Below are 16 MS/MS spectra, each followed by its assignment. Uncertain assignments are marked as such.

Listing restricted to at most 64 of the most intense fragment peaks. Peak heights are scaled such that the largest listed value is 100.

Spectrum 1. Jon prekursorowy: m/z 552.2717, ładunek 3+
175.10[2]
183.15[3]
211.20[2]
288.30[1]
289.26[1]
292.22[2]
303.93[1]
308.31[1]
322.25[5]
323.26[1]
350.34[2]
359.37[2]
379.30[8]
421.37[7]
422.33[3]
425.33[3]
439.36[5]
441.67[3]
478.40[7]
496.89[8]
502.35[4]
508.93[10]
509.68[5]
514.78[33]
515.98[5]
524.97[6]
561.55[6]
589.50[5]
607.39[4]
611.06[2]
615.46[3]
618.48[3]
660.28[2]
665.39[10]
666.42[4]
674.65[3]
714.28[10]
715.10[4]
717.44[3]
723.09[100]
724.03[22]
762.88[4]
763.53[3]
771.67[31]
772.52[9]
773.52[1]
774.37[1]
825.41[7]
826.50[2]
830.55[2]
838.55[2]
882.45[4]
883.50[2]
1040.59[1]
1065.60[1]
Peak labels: 175.10 y1 +R; 322.25 y2 +F; 421.37 y3 +V; 665.39 y5 +DE; 825.41 y6 +C(+57.02); 1040.59 y8 +SQ; 723.09 y11²⁺ +PH(+57.02)I; 771.67 y12²⁺ +P; 514.78 y12³⁺; 211.20 b2 +LP; 502.35 b4 +PH(+57.02); 615.46 b5 +I; 830.55 b7 +SQ; 183.15 a2; 508.93 y12-H2O³⁺ or y12-NH3³⁺; 714.28 y11-NH3²⁺ or y11-H2O²⁺; 666.42 y5+i; 826.50 y6+i
Proposed peptide: LPPH(+57.02)ISQC(+57.02)DEVFR
Confidence: about even
Other candidates: LPPHISQC(+57.02)DE(+57.02)VFR (less likely)

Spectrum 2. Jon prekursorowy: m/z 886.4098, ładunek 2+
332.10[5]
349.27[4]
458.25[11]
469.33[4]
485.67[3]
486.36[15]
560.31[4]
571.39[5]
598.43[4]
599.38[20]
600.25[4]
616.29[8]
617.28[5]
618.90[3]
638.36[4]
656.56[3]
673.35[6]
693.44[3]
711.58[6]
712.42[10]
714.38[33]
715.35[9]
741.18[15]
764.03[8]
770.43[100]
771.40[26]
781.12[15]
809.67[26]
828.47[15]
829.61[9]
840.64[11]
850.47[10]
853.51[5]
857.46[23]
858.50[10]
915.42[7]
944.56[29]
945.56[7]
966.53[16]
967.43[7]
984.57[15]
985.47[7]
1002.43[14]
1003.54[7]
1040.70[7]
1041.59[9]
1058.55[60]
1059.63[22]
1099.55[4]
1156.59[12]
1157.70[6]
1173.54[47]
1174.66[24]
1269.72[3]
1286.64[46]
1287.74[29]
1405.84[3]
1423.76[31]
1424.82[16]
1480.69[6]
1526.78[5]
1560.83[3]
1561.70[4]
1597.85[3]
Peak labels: 616.29 y6; 673.35 y7 +G; 770.43 y8 +P; 857.46 y9 +S; 944.56 y10 +S; 1058.55 y11 +N; 1173.54 y12 +D; 1286.64 y13 +L; 1423.76 y14 +H; 712.42 y14²⁺; 1560.83 y15 +H; 781.12 y15²⁺; 349.27 b3 +(+57.02)-GPH; 486.36 b4 +H; 599.38 b5 +L; 714.38 b6 +D; 828.47 b7 +N; 915.42 b8 +S; 1002.43 b9 +S; 1099.55 b10 +P; 1156.59 b11 +G; 1526.78 b15; 764.03 b15²⁺; 1597.85 b16 +A; 598.43 y6-H2O; 1041.59 y11-NH3; 1269.72 y13-NH3; 1405.84 y14-H2O; 984.57 b9-H2O; 458.25 a4; 571.39 a5; 600.25 b5+i; 715.35 b6+i; 771.40 y8+i; 858.50 y9+i; 945.56 y10+i; 1003.54 b9+i; 1059.63 y11+i; 1157.70 b11+i; 1174.66 y12+i; 1287.74 y13+i; 1424.82 y14+i; 1561.70 y15+i
Proposed peptide: (+57.02)-GPHHLDNSSPGPGSEAR
Confidence: about even
Other candidates: GPH(+57.02)HLDNSSPGPGSEAR (less likely)

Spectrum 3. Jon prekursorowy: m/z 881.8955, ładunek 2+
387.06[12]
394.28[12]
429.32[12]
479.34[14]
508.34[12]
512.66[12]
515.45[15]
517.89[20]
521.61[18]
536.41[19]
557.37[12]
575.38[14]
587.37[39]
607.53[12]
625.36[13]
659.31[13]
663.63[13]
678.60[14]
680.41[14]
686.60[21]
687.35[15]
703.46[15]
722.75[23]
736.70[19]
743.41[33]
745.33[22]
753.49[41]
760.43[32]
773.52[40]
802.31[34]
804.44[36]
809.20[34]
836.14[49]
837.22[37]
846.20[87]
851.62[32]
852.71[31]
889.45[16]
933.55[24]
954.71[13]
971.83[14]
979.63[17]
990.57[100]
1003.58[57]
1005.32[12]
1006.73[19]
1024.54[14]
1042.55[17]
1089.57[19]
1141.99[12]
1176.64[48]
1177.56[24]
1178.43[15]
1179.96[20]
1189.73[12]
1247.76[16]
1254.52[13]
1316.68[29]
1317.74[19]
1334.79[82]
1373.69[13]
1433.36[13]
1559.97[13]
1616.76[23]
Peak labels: 575.38 y4; 703.46 y5 +Q; 760.43 y6 +G; 889.45 y7 +E; 990.57 y8 +T; 1089.57 y9 +V; 1176.64 y10 +S; 1247.76 y11 +A; 1334.79 y12 +S; 429.32 b5; 587.37 b7 +SA; 773.52 b9 +SV; 1003.58 b11 +TE; 1316.68 b14 +GQQ; 1616.76 b16 +NE(+57.02); 557.37 y4-H2O; 743.41 y6-NH3; 1042.55 b12-H2O; 1177.56 y10+i; 1317.74 b14+i
Proposed peptide: GQGSVSASVTEGQQNE(+57.02)Q
Confidence: about even

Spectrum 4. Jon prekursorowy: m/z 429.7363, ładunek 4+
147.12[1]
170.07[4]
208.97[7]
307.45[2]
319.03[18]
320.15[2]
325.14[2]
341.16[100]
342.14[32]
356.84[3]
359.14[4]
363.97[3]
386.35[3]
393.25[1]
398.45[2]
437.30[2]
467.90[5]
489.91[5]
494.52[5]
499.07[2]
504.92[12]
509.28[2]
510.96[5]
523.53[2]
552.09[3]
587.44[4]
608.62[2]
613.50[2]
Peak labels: none made
Proposed peptide: none found

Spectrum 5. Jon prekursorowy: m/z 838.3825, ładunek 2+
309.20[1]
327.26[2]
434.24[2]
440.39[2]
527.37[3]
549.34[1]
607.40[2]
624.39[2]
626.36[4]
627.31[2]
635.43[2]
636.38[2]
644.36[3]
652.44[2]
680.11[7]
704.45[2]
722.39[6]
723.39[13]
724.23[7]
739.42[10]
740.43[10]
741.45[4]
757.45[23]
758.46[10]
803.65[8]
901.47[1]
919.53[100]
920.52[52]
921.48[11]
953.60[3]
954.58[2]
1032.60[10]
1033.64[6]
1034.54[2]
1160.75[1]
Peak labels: 549.34 y4; 636.38 y5 +S; 723.39 y6 +S; 919.53 y8 +PV; 1032.60 y9 +I; 680.11 y12²⁺ +PTQ; 644.36 b6; 757.45 b7 +I; 953.60 b9 +PV; 901.47 y8-H2O; 626.36 b6-H2O; 739.42 b7-H2O; 740.43 b7-NH3; 724.23 y6+i; 741.45 b7-NH3+i; 758.46 b7+i; 920.52 y8+i; 954.58 b9+i; 1033.64 y9+i
Proposed peptide: N(+0.98)DSPTQIPVSSDVC(+57.02)R
Confidence: more likely than not
Other candidates: NDSPTQ(+0.98)IPVSSDVC(+57.02)R (less likely)
From protein: TBC1 domain family member 15 (TBC1D15, Q8TC07)

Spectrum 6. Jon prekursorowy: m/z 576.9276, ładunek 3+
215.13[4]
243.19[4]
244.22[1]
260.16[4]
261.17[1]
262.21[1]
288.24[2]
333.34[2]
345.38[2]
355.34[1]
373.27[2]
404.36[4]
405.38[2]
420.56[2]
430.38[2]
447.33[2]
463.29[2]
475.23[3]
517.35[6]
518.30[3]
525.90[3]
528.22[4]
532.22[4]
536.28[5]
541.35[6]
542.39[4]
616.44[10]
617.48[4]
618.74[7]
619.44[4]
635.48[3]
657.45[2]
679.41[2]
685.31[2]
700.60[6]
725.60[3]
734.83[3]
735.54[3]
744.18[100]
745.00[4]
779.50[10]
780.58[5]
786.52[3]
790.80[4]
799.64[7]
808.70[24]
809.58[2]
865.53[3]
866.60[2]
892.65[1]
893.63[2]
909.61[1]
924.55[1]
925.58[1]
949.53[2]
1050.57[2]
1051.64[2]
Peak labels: 786.52 y6; 525.90 y8²⁺ +TY; 618.74 y9²⁺ +W; 700.60 y10²⁺ +Y; 744.18 y11²⁺ +S; 808.70 y12²⁺ +E; 243.19 b2 +IE; 679.41 b5 +SYW; 215.13 a2
Proposed peptide: IESYWTYEVC(+57.02)H(+57.02)GK
Confidence: less likely
Other candidates: IESYWTYEVC(+57.02)HGK(+57.02) (less likely)

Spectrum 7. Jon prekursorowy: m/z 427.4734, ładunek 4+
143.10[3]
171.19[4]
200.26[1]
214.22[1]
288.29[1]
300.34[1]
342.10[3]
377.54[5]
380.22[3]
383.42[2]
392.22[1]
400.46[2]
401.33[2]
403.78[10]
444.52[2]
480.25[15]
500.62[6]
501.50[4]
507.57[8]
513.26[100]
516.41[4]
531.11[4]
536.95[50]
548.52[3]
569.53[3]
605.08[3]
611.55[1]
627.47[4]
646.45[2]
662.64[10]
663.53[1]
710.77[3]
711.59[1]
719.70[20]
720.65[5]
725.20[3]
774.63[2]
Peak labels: 646.45 y4; 500.62 y7²⁺ +LLQ; 569.53 y8²⁺ +H; 605.08 y9²⁺ +A; 403.78 y9³⁺; 662.64 y10²⁺ +D; 719.70 y11²⁺ +N; 480.25 y11³⁺; 513.26 y12³⁺ +V; 536.95 y13³⁺ +A; 171.19 b2 +VA; 143.10 a2
Proposed peptide: VAVNDAHLLQYNH(+57.02)R
Confidence: more likely than not

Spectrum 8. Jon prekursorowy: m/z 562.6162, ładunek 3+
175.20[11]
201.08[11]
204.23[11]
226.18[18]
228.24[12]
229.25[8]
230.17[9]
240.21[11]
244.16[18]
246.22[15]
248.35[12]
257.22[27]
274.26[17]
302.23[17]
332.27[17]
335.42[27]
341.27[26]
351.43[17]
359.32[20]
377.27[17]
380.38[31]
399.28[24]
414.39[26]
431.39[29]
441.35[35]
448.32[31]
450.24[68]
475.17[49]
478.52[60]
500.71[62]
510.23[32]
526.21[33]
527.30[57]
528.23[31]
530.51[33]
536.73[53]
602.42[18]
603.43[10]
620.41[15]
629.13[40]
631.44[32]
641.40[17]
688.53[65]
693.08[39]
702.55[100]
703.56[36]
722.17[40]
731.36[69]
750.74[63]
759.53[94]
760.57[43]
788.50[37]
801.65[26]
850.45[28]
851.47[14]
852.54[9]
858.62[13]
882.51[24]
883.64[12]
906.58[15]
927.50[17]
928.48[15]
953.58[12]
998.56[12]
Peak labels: 332.27 y2 +K(+57.02)K; 431.39 y3 +V; 688.53 y5 +EQ; 759.53 y6 +A; 380.38 y6²⁺; 858.62 y7 +V; 478.52 y8²⁺ +P; 629.13 y11²⁺ +DEG; 693.08 y12²⁺ +K; 750.74 y13²⁺ +D; 500.71 y13³⁺; 302.23 b3 +GED; 731.36 b7; 927.50 b9 +PV; 998.56 b10 +A; 527.30 b5-H2O; 274.26 a3; 760.57 y6+i
Proposed peptide: GEDKDEGPVAEQVK(+57.02)K
Confidence: less likely
Other candidates: GEDKD(+57.02)EGPVAEQVKK (less likely); GEDKDEGPVAE(+57.02)QVKK (less likely); GEDKDE(+57.02)GPVAEQVKK (less likely)

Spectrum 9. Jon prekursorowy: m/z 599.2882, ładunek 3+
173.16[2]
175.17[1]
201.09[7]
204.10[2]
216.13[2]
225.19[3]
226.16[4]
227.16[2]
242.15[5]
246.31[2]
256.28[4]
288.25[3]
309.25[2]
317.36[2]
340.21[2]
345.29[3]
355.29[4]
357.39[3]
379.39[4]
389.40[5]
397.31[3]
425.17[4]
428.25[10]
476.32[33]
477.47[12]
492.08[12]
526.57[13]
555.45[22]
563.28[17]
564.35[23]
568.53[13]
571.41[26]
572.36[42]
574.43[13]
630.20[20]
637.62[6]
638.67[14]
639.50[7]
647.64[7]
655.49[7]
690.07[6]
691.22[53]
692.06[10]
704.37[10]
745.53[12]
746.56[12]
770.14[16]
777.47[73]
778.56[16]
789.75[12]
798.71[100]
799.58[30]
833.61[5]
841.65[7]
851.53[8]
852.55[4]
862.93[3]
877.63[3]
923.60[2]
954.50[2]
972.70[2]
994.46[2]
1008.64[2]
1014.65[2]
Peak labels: 175.17 y1 +R; 476.32 y4 +STL; 851.53 y7 +M(+15.99)DI; 691.22 y11²⁺; 798.71 y13²⁺ +SQ; 862.93 y14²⁺ +E; 201.09 b2 +AE; 571.41 y5-H2O; 572.36 y5-NH3; 574.43 y9-H2O²⁺; 704.37 y6 or b12²⁺; 477.47 y4+i; 852.55 y7+i
Proposed peptide: AESQSQE(+57.02)KM(+15.99)DISTLR
Confidence: about even
Other candidates: AESQSQEK(+57.02)M(+15.99)DISTLR (less likely)

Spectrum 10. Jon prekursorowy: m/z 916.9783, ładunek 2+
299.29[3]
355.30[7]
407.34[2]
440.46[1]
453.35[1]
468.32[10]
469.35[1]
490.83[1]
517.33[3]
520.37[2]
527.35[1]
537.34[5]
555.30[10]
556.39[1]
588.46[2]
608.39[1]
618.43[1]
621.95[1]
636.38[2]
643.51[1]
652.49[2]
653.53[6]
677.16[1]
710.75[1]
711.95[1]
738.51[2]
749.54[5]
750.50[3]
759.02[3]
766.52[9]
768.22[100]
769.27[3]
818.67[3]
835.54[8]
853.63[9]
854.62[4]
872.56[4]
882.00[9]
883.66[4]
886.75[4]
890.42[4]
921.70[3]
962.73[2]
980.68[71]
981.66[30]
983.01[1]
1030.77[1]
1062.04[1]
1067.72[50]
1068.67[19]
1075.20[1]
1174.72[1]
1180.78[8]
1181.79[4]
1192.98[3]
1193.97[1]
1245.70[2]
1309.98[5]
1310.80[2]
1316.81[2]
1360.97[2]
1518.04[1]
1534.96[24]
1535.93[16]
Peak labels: 517.33 y4; 588.46 y5 +A; 883.66 y8 +PPT; 980.68 y9 +P; 1067.72 y10 +S; 1180.78 y11 +I; 1309.98 y12 +E; 1534.96 y14 +PQ; 768.22 y14²⁺; 299.29 b2 +(+57.02)-LQ; 653.53 b5 +PQE; 766.52 b6 +I; 853.63 b7 +S; 1316.81 b12; 759.02 y14-H2O²⁺; 749.54 b6-NH3; 835.54 b7-H2O; 750.50 b6-NH3+i; 854.62 b7+i; 981.66 y9+i; 1068.67 y10+i; 1181.79 y11+i; 1310.80 y12+i; 1535.93 y14+i
Proposed peptide: (+57.02)-LQPQEISPPPTANLDR
Confidence: more likely than not

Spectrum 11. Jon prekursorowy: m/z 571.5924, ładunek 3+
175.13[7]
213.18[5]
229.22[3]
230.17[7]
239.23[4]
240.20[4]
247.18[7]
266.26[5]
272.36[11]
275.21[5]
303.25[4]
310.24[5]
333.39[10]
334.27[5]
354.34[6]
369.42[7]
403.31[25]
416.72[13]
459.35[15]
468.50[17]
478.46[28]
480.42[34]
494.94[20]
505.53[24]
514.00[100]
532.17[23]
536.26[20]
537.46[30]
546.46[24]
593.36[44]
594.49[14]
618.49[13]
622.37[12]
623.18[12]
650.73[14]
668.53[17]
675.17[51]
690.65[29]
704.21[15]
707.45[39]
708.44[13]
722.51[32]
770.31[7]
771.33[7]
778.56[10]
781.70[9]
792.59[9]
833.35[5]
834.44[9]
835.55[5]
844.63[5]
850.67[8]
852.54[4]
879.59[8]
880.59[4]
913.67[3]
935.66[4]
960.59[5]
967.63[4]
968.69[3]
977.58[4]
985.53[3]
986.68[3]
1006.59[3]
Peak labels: 175.13 y1 +R; 478.46 y4 +GFV; 593.36 y5 +D; 707.45 y6 +N; 354.34 y6²⁺; 778.56 y7 +A; 879.59 y8 +T; 546.46 y10²⁺ +PD; 622.37 b6; 834.44 b8 +PD; 935.66 b9 +T; 468.50 b9²⁺; 1006.59 b10 +A; 618.49 b12²⁺ +ND; 537.46 y10-H2O²⁺; 459.35 b9-H2O²⁺; 494.94 b10-H2O²⁺; 239.23 a2; 403.31 y3-H2O or b4-H2O; 594.49 y5+i; 708.44 y6+i; 835.55 b8+i; 880.59 y8+i
Proposed peptide: (+27.99)-HTGPNSPDTANDGFVR
Confidence: about even
Other candidates: HTGPNS(+27.99)PDTANDGFVR (less likely); HT(+27.99)GPNSPDTANDGFVR (less likely)

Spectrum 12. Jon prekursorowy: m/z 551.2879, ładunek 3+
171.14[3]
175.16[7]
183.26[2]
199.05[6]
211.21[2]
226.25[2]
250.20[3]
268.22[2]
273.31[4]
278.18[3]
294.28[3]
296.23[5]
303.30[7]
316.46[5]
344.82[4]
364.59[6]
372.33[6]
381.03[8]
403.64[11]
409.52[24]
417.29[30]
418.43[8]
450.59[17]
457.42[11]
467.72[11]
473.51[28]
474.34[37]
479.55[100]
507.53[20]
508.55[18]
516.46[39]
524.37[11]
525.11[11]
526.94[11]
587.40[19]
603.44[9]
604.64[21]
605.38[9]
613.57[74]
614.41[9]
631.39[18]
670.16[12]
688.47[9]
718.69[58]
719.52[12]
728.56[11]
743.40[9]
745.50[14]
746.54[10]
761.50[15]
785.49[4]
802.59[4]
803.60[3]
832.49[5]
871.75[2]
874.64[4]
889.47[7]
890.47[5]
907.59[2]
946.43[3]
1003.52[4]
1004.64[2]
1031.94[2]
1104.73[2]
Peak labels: none made
Proposed peptide: no reliable match

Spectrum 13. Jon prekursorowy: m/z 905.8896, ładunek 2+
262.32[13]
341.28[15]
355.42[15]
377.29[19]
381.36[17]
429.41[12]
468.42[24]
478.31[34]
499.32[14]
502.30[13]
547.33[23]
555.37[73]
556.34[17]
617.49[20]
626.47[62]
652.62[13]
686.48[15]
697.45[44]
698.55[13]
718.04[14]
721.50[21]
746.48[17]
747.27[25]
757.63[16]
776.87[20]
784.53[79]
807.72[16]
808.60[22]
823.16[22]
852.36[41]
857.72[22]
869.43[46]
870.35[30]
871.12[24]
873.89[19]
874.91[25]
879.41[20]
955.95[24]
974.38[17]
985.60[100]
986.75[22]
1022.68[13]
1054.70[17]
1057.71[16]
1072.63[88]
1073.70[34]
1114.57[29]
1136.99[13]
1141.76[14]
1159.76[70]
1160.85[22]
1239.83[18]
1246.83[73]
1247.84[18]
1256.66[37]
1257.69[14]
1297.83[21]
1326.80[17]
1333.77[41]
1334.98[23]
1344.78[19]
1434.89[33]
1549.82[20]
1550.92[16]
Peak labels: 381.36 y3 +SFK; 468.42 y4 +S; 555.37 y5 +S; 626.47 y6 +A; 697.45 y7 +A; 784.53 y8 +S; 985.60 y10 +SN; 1072.63 y11 +S; 1159.76 y12 +S; 1246.83 y13 +S; 1333.77 y14 +S; 1434.89 y15 +T; 718.04 y15²⁺; 1549.82 y16 +D; 262.32 b2 +(+57.02)-GF; 377.29 b3 +D; 478.31 b4 +T; 1114.57 b11; 1256.66 b13 +AA; 547.33 b5-H2O; 721.50 b7-H2O; 808.60 b8-H2O; 556.34 y5+i; 698.55 y7+i; 986.75 y10+i; 1073.70 y11+i; 1160.85 y12+i; 1247.84 y13+i; 1257.69 b13+i; 1550.92 y16+i
Proposed peptide: (+57.02)-GFDTSSSSSNSAASSSFK
Confidence: about even
Other candidates: GFD(+57.02)TSSSSSNSAASSSFK (less likely)

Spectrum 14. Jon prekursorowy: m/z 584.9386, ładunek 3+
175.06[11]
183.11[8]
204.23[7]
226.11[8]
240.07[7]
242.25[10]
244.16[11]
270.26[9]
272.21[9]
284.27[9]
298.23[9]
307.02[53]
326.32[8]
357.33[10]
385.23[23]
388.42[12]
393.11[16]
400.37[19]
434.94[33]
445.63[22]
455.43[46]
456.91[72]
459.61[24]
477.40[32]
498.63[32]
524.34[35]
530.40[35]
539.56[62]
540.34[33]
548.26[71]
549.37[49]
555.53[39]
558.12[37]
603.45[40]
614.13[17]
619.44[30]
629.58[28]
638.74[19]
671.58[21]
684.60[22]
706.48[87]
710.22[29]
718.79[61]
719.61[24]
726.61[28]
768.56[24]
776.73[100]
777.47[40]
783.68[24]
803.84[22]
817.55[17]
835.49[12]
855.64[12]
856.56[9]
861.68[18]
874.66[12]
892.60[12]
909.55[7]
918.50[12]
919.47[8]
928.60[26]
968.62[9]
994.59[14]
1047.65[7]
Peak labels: 477.40 y4; 548.26 y5 +A; 619.44 y6 +A; 706.48 y7 +S; 835.49 y8 +E; 388.42 b3 +(+57.02)-SDK; 918.50 b8; 1047.65 b9 +E; 524.34 b9²⁺; 603.45 b11²⁺ +SA; 638.74 b12²⁺ +A; 803.84 b15²⁺ +TQT; 242.25 b2-H2O; 919.47 b8+i
Proposed peptide: (+57.02)-SDKGTEGWESAATQTK
Confidence: less likely
Other candidates: SD(+57.02)KGTEGWESAATQTK (less likely); SDKGTE(+57.02)GWESAATQTK (less likely); SDK(+57.02)GTEGWESAATQTK (less likely)

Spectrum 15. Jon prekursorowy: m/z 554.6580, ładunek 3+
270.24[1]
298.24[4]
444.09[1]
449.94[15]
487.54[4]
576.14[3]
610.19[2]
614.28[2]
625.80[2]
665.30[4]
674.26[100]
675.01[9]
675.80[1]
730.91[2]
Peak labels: 614.28 y5; 674.26 y12²⁺; 449.94 y12³⁺; 665.30 y12-H2O²⁺; 298.24 b3-NH3
Proposed peptide: NSIPVSPVR(+0.98)PKPIEK
Confidence: less likely
Other candidates: N(+0.98)SIPVSPVRPKPIEK (less likely)

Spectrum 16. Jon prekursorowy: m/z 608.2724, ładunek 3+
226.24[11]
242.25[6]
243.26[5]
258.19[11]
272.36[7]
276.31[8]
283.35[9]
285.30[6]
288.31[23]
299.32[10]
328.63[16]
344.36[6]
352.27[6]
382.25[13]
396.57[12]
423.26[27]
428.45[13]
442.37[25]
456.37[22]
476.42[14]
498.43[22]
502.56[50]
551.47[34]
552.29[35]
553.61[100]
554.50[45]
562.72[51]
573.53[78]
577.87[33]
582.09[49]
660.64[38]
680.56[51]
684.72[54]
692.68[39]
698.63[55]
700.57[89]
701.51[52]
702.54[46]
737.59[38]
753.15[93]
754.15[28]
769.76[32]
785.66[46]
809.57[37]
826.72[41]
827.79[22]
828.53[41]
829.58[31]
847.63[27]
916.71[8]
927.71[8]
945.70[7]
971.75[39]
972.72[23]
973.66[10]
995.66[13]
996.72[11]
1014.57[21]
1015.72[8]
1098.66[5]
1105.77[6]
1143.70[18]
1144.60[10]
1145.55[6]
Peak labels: 276.31 y2 +EK; 423.26 y3 +F; 552.29 y4 +E; 680.56 y5 +K; 809.57 y6 +E; 995.66 y7 +W; 498.43 y7²⁺; 562.72 y8²⁺ +Q; 684.72 y10²⁺ +ED; 753.15 y11²⁺ +H; 502.56 y11³⁺; 826.72 y12²⁺ +F; 551.47 y12³⁺; 456.37 b4; 828.53 b7 +EDQ; 1014.57 b8 +W; 1143.70 b9 +E; 1105.77 y8-H2O; 1015.72 b8+i; 1144.60 b9+i
Proposed peptide: (+57.02)-GGFHEDQWEKEFEK
Confidence: about even
Other candidates: GGFH(+57.02)EDQWEKEFEK (less likely)

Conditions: This one is from Homo sapiens. Cleaved with trypsin. Analysis was carried out on LTQ Orbitrap Velos. Fragment tolerance: 0.5 m/z.